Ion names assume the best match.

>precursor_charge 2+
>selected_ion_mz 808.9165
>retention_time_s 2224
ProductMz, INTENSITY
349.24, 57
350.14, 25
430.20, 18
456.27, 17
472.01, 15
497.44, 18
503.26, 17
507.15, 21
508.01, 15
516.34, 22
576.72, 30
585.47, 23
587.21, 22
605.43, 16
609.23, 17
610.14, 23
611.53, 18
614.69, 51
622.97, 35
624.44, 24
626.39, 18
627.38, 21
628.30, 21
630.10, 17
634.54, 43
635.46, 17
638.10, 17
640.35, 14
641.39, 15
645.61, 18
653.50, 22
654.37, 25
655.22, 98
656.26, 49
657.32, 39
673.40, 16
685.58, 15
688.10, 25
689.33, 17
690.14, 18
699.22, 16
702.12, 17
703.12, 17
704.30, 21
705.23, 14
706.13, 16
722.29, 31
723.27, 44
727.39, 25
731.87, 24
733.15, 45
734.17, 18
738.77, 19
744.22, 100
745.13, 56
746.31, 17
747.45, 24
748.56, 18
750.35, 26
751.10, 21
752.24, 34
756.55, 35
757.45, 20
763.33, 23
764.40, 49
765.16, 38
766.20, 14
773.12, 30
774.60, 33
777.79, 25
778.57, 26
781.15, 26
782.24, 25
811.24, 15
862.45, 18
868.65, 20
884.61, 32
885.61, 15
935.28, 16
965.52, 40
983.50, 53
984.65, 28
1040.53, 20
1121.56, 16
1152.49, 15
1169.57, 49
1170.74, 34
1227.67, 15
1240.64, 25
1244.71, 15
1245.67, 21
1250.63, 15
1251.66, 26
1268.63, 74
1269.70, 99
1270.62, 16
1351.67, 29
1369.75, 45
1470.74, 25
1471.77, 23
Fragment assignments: 349.24 [y_3+ +TTK], 862.45 [y_7+], 1244.71 [y_10+ +PRE], 622.97 [y_10++], 626.39 [b_6+], 983.50 [b_9+ +EEV], 1169.57 [b_10+ +W], 1268.63 [b_11+ +V], 1369.75 [b_12+ +T], 1470.74 [b_13+ +T], 1227.67 [y_10-NH3+], 609.23 [b_6-NH3+], 965.52 [b_9-H2O+], 1250.63 [b_11-H2O+], 1251.66 [b_11-NH3+], 1351.67 [b_12-H2O+], 984.65 [b_9+ isotope], 1170.74 [b_10+ isotope], 1471.77 [b_13+ isotope]
Rank 1: ESGVPREEVWVTTK
Reliability: 99%
Monoisotopic mass: 1615.8206 Da; Explained intensity: 22%; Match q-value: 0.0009; Protein match: 9,11-endoperoxide prostaglandin H2 reductase (Tc00.1047053511287.49, Q4DJ07); Position in protein: 65-78; Protein's organism: Trypanosoma cruzi; Measured neutral mass: 1615.818 Da

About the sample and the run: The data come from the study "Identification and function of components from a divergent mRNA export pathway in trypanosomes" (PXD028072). organism=Trypanosoma cruzi Dm28c. Recorded for this sample: strain: Dm28c; genotype: wild type. Digested with trypsin. Which instrument? LTQ Orbitrap XL ETD. The fragment scans are low resolution (about ±0.5 m/z).